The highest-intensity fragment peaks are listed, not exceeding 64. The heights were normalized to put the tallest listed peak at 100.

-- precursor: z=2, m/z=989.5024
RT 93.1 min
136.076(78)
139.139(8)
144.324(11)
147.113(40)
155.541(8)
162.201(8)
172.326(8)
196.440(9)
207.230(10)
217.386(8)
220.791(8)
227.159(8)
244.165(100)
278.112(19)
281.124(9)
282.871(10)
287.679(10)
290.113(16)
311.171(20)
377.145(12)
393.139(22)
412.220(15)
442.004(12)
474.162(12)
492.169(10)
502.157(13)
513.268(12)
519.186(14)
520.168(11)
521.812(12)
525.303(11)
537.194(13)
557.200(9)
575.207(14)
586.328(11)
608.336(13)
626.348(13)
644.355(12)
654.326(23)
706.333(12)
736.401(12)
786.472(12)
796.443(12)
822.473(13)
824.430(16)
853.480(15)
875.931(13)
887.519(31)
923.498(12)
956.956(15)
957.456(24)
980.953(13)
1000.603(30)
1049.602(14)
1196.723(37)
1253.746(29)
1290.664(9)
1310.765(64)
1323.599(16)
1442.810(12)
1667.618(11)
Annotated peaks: 147.113 y1 +K; 244.165 y2 +P; 786.472 y7; 887.519 y8 +T; 1000.603 y9 +I; 1196.723 y11 +PV; 1253.746 y12 +G; 1310.765 y13 +G; 537.194 b5; 290.113 b3-18; 519.186 b5-18; 520.168 b5-17; 278.112 int(YN); 311.171 int(GGPV); 393.139 int(YND); 136.076 imm. Y
Suggested sequence: GSYNDMGGPVITTQVTIPK
Match confidence: near certain
Modified residues: none; Formula: C86H140N22O29S; Share of listed intensity explained: 50%; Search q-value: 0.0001; Species: Sparus aurata; Neutral mass: 1976.990 Da

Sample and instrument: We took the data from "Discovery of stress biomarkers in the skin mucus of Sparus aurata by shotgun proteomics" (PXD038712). The biological material was derived from Sparus aurata. Experimental condition: material: skin mucus; treatment: hypoxia. Proteins were subjected to digestion with trypsin. Spectra were acquired on Q Exactive.